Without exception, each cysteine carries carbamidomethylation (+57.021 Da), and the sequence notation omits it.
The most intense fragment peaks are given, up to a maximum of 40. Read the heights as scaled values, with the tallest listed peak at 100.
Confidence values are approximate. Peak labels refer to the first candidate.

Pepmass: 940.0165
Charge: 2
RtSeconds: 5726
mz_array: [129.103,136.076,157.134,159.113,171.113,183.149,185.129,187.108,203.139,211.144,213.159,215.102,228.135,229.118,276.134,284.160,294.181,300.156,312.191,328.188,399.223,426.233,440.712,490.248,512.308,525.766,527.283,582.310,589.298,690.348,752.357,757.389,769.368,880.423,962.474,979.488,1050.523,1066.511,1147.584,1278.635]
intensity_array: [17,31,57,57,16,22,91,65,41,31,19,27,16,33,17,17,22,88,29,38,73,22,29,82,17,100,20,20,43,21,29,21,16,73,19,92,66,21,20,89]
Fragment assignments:
y(2) +AL: 203.139
b(2) +SV: 187.108
b(3) +P: 284.160
b(9): 1066.511
y(2)-18: 185.129
y(5)-18: 512.308
b(7)-18: 757.389
b(10)-18: 1147.584
a(2): 159.113
imm Y: 136.076
Best match: SVPLTNYYQVALDVLAL (prob. 80%)
Precursor neutral mass: 1878.018 Da

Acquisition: The sample: organism: Leucoraja erinacea (little skate); material: ampullae of Lorenzini hydrogel; extract: tryptic digest, MCX solid phase extraction. The protease here was trypsin. Fragmentation mode: HCD.